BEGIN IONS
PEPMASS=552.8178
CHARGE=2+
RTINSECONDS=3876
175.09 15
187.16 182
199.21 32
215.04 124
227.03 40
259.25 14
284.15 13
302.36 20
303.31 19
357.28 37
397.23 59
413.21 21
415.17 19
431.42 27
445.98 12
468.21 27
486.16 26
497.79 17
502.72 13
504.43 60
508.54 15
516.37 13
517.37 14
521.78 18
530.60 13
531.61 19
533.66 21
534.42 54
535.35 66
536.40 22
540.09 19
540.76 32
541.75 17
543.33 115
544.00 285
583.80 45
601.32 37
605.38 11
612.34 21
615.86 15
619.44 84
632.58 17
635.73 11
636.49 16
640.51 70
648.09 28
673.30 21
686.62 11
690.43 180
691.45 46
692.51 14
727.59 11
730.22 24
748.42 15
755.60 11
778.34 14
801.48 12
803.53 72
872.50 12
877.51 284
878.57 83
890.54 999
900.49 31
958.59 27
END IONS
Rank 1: TISIADFPIK
How sure: 99%
Modifications: none; Molecular formula: C52H85N11O15; Theoretical neutral mass: 1103.6227 Da; Precursor error: -1.5 ppm; Matched intensity: 58%; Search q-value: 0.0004; Measured neutral mass: 1103.621 Da
Peak identities: 890.54 y8 | 544.00 precursor-H2O++ | 187.16 a2 | 690.43 y6 | 215.04 b2 | 619.44 y5 | 803.53 y7 | 504.43 y4 | 397.23 b4-H2O | 691.45 y6 isotope | 357.28 y3 | 958.59 b9 | 673.30 y6-NH3

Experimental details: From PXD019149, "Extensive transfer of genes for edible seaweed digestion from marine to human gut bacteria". Source organism: Bacteroides thetaiotaomicron. The digest was prepared with trypsin. Instrument used: LTQ Orbitrap Classic. Fragmentation used: CID. Fragments were measured at unit resolution, so match them within 0.5 m/z.